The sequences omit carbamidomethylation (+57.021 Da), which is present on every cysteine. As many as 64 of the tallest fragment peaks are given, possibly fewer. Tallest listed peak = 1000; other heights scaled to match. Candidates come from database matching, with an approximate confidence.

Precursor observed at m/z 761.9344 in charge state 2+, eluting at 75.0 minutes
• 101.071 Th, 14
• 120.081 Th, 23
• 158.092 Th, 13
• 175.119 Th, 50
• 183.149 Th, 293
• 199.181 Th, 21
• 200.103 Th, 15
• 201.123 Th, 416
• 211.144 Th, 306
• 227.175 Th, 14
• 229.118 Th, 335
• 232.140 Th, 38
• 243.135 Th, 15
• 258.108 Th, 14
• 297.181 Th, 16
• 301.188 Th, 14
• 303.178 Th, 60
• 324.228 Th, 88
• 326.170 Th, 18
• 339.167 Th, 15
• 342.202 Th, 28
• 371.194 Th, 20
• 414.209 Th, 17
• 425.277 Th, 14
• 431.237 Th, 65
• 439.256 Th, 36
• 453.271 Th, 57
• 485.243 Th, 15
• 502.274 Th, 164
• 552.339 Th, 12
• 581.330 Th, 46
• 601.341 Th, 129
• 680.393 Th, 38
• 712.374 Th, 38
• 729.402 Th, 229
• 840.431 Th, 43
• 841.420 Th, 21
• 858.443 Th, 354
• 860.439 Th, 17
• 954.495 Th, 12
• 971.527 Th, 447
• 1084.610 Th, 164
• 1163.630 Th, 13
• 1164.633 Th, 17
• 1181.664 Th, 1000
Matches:
1. DLLPLLEQVAQAGR	99%
Chemical formula: C67H115N19O21
Calculated mass: 1521.8515 Da
Mass error: +1.8 ppm
Bonds covered: 12 of 13
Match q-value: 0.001
Neutral mass: 1521.854 Da
Order not fixed by the main ion series: D1-L2
Assigned peaks:
| m/z | ion |
|---|---|
| 175.119 | y1 |
| 232.140 | y2 |
| 303.178 | y3 |
| 431.237 | y4 |
| 502.274 | y5 |
| 601.341 | y6 |
| 729.402 | y7 |
| 858.443 | y8 |
| 971.527 | y9 |
| 1084.610 | y10 |
| 1181.664 | y11 |
| 229.118 | b2 |
| 342.202 | b3 |
| 439.256 | b4 |
| 552.339 | b5 |
| 158.092 | y1-NH3 |
| 414.209 | y4-NH3 |
| 485.243 | y5-NH3 |
| 712.374 | y7-NH3 |
| 840.431 | y8-H2O |
| 841.420 | y8-NH3 |
| 954.495 | y9-NH3 |
| 1164.633 | y11-NH3 |
| 201.123 | a2 |
| 183.149 | int LP-CO |
| 199.181 | int LL-CO |
| 200.103 | int AQ |
| 211.144 | int LP |
| 227.175 | int LL |
| 243.135 | int LE |
| 258.108 | int EQ |
| 324.228 | int LLP |
| 371.194 | int LEQ |
| 453.271 | int PLLE |
| 581.330 | int PLLEQ |
| 680.393 | int PLLEQV |
| 101.071 | immonium Q |

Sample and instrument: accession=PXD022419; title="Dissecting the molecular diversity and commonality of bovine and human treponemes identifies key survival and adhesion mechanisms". Recorded for this sample: organism: Treponema pedis; material: cell pellet. The digest was prepared with trypsin. Measured on Q Exactive.